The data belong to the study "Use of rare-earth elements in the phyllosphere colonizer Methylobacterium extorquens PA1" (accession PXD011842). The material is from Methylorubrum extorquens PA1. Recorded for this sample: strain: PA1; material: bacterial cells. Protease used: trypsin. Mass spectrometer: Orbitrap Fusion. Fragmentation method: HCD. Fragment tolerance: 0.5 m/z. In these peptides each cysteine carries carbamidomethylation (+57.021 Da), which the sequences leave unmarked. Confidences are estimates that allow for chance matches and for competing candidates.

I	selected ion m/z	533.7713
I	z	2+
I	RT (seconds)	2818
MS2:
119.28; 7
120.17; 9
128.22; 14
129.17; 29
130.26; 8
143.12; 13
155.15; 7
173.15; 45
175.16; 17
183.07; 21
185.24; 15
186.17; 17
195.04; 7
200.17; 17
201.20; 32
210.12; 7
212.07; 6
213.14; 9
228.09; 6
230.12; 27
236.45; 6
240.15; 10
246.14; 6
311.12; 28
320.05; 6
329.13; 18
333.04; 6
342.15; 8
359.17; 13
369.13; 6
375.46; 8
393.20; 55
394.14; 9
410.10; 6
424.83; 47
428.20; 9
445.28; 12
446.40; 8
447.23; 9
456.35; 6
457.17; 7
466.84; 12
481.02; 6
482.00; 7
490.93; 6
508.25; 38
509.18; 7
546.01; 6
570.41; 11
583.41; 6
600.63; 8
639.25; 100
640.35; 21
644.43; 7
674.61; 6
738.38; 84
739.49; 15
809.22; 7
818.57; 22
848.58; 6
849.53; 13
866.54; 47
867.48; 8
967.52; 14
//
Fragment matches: 175.16: y1 +R, 246.14: y2 +A, 393.20: y3 +F, 508.25: y4 +D, 639.25: y5 +M, 738.38: y6 +V, 866.54: y7 +Q, 967.52: y8 +T, 201.20: b2 +VT, 329.13: b3 +Q, 428.20: b4 +V, 228.09: y2-H2O, 424.83: y7-H2O 2+, 183.07: b2-H2O, 173.15: a2, 311.12: b3-H2O or y5-H2O 2+, 120.17: imm. F, 394.14: y3 13C, 509.18: y4 13C, 640.35: y5 13C, 739.49: y6 13C, 867.48: y7 13C
Candidates:
  VTQVMDFAR, probability 0.99
Mods: none; Elemental formula: C46H75N13O14S; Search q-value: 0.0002; Organism: Methylorubrum extorquens; Precursor neutral mass: 1065.528 Da; Order not fixed by the main ion series: none